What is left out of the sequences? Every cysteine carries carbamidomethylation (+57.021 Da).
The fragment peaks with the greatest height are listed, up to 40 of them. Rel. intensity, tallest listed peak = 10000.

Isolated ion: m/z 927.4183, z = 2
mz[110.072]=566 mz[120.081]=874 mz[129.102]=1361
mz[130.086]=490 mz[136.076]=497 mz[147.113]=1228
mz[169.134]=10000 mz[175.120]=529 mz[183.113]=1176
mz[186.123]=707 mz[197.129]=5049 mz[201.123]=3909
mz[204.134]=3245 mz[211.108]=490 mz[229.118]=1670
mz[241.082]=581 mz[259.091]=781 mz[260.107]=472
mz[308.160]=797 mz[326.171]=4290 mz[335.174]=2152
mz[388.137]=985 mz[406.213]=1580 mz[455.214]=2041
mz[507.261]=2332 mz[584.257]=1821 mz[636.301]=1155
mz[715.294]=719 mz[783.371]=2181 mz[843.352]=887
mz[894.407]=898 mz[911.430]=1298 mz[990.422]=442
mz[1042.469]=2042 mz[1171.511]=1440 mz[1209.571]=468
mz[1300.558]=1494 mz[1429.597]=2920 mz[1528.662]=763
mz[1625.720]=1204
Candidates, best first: {"EVPVEEEMQFETAMGK": 0.99}
Modifications: none
Explained intensity: 93%
Bonds covered: 14 of 15
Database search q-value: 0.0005
Neutral mass: 1852.822 Da
Fragment assignments: {"y1": 147.113, "y2": 204.134, "y3": 335.174, "y4": 406.213, "y5": 507.261, "y6": 636.301, "y7": 783.371, "y8": 911.430, "y9": 1042.469, "y10": 1171.511, "y11": 1300.558, "y12": 1429.597, "y13": 1528.662, "y14": 1625.720, "b2": 229.118, "b3": 326.171, "y1-H2O": 129.102, "y1-NH3": 130.086, "y2-H2O": 186.123, "y8-NH3": 894.407, "b2-H2O": 211.108, "b3-H2O": 308.160, "a2": 201.123, "VP-CO internal": 169.134, "VP internal": 197.129, "EE-H2O internal": 241.082, "EE internal": 259.091, "MQ internal": 260.107, "EEE internal": 388.137, "PVEE internal": 455.214, "PVEEE internal": 584.257, "PVEEEM internal": 715.294, "Imm-F": 120.081}

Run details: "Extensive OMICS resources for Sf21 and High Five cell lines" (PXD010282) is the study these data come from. Organisms in this study: Spodoptera frugiperda and Trichoplusia ni. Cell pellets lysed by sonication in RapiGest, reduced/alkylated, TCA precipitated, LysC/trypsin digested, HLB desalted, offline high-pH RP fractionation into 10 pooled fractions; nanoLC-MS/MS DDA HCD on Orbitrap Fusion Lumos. Recorded for this sample: strain: Sf21; material: cells; extract: tryptic peptides, high pH reversed-phase prefractionated; method: MaxQuant Andromeda peak list, HCD FTMS. Proteins were subjected to digestion with trypsin. Fragment peaks have been charge-reduced to 1+ wherever their charge could be determined.